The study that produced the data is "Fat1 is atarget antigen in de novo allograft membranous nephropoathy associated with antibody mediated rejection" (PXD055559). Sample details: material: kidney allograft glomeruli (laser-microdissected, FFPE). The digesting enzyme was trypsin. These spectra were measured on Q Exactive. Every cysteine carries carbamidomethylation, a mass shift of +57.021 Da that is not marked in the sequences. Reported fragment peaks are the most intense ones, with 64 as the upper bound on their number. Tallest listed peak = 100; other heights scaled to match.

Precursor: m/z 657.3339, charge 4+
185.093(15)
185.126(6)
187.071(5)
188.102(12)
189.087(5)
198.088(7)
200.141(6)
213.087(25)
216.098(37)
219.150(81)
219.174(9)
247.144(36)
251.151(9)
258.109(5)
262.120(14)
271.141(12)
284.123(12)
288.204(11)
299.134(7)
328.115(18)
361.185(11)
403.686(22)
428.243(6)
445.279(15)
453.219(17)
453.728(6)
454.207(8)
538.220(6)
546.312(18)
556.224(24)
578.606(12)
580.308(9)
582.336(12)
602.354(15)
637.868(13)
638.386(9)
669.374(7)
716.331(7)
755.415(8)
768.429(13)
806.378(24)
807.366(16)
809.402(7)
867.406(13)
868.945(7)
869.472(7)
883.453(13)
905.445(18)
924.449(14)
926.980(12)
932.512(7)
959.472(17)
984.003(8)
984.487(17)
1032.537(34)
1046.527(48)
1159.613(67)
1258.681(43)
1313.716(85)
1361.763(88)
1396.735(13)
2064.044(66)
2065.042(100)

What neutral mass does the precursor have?
2625.306 Da; that is (m/z − 1.00728) times 4.

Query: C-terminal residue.
Lysine, symbol K.

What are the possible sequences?
VFNTTPDDLDLHVIYDVSHNIAK
Confidence: almost certain

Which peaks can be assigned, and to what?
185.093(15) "none"
185.126(6) "none"
187.071(5) "none"
188.102(12) "none"
189.087(5) "none"
198.088(7) "none"
200.141(6) "y_2-H2O"
213.087(25) "none"
216.098(37) "none"
219.150(81) "a_2"
219.174(9) "none"
247.144(36) "b_2"
251.151(9) "none"
258.109(5) "none"
262.120(14) "none"
271.141(12) "none"
284.123(12) "none"
288.204(11) "none"
299.134(7) "none"
328.115(18) "internal-PDD"
361.185(11) "b_3"
403.686(22) "none"
428.243(6) "y_4-NH3"
445.279(15) "y_4"
453.219(17) "none"
453.728(6) "none"
454.207(8) "none"
538.220(6) "none"
546.312(18) "none"
556.224(24) "internal-PDDLD"
578.606(12) "none"
580.308(9) "y_10 2+"
582.336(12) "y_5"
602.354(15) "none"
637.868(13) "none"
638.386(9) "none"
669.374(7) "y_6"
716.331(7) "none"
755.415(8) "none"
768.429(13) "y_7"
806.378(24) "none"
807.366(16) "none"
809.402(7) "none"
867.406(13) "none"
868.945(7) "none"
869.472(7) "none"
883.453(13) "y_8"
905.445(18) "none"
924.449(14) "none"
926.980(12) "none"
932.512(7) "none"
959.472(17) "none"
984.003(8) "y_17 2+"
984.487(17) "none"
1032.537(34) "y_18 2+"
1046.527(48) "y_9"
1159.613(67) "y_10"
1258.681(43) "y_11"
1313.716(85) "none"
1361.763(88) "none"
1396.735(13) "none"
2064.044(66) "y_18"
2065.042(100) "y_18 iso1"